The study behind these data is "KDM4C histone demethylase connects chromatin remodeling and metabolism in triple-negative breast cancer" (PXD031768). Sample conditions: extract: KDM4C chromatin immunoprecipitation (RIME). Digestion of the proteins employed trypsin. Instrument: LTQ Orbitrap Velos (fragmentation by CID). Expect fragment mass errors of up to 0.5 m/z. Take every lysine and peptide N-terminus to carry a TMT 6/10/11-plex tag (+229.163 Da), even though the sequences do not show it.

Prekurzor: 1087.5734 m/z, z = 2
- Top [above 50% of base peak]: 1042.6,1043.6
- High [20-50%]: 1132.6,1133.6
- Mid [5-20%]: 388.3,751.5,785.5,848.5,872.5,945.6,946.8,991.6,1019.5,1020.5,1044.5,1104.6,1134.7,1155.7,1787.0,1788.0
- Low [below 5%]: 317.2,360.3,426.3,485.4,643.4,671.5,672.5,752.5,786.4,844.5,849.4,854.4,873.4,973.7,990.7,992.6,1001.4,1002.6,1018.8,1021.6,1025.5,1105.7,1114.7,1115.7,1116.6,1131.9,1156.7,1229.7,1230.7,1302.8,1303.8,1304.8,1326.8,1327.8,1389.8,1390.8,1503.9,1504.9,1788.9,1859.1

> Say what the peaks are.
426.3 y4 | 751.5 y7 +PPM | 848.5 y8 +P | 945.6 y9 +P | 1042.6 y10 +P | 1155.7 y11 +L | 1302.8 y12 +F | 1389.8 y13 +S | 1787.0 y16 +PWN | 317.2 b1 +S | 388.3 b2 +A | 485.4 b3 +P | 785.5 b5 +WN | 872.5 b6 +S | 1019.5 b7 +F | 1132.6 b8 +L | 1229.7 b9 +P | 1326.8 b10 +P | 1025.5 y10-NH3 | 1001.4 b7-H2O | 1002.6 b7-NH3 | 1114.7 b8-H2O | 1115.7 b8-NH3 | 360.3 a2 | 991.6 a7 | 1104.6 a8 | 752.5 y7 isotope | 786.4 b5 isotope | 849.4 y8 isotope | 873.4 b6 isotope | 946.8 y9 isotope | 1020.5 b7 isotope | 1043.6 y10 isotope | 1116.6 b8-NH3 isotope | 1133.6 b8 isotope | 1156.7 y11 isotope | 1230.7 b9 isotope | 1303.8 y12 isotope | 1327.8 b10 isotope | 1390.8 y13 isotope | 1788.0 y16 isotope

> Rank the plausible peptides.
SAPWNSFLPPPPPMPGPR
Probability: 99%
Alternatives: none

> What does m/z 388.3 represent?
At m/z 388.3 the ion is b2, which denotes the first 2 residues (SA), charge 1+.

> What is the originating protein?
Survival motor neuron protein (SMN1, Q16637), residues 187 to 204.

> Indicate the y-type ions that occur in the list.
y4, y7, y8, y9, y10, y11, y12, y13 and y16.

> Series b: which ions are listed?
b1, b2, b3, b5, b6, b7, b8, b9 and b10.